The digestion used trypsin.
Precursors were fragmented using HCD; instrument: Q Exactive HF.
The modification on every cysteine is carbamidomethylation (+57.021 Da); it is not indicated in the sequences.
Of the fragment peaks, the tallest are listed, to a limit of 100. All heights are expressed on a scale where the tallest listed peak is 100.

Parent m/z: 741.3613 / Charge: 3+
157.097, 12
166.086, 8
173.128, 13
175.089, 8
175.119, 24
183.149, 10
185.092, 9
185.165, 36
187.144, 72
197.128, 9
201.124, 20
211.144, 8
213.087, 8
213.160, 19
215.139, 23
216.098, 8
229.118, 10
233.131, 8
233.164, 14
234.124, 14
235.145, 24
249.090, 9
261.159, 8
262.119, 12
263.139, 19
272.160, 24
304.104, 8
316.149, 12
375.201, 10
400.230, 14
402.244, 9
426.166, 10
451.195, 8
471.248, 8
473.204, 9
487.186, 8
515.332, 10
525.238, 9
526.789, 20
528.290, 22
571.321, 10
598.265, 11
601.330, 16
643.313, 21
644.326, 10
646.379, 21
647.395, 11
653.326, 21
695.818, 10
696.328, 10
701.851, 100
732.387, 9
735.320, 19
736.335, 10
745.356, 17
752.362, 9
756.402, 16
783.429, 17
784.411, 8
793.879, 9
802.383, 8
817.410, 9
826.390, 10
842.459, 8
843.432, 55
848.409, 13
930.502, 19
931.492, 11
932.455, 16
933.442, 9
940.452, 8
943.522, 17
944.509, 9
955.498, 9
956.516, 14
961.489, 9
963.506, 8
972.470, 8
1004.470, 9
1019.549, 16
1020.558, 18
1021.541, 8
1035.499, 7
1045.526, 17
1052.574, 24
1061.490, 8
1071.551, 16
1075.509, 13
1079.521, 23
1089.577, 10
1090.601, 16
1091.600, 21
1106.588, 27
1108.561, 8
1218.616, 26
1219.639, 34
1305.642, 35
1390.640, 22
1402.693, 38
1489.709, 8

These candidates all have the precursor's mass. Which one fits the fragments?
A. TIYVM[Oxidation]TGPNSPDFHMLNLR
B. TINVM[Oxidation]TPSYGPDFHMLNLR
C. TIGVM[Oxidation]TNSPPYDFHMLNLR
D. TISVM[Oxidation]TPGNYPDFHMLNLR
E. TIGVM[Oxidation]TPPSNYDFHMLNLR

Option C. For the b and y ions, the match counts are 9 for A, 9 for B, 17 for C, 11 for D and 11 for E.

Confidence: secure, 99%
Identified fragments: 175.119: y1, 402.244: y3, 515.332: y4, 646.379: y5, 783.429: y6, 930.502: y7, 1045.526: y8, 1305.642: y10, 653.326: y10 2+, 1402.693: y11, 701.851: y11 2+, 1489.709: y12, 745.356: y12 2+, 802.383: y13 2+, 1004.470: y17 2+, 215.139: b2, 272.160: b3, 644.326: y10-H2O 2+, 793.879: y13-NH3 2+, 972.470: y17-CH4SO 2+, 197.128: b2-H2O, 187.144: a2, 426.166: int. YDF, 473.204: int. PPYD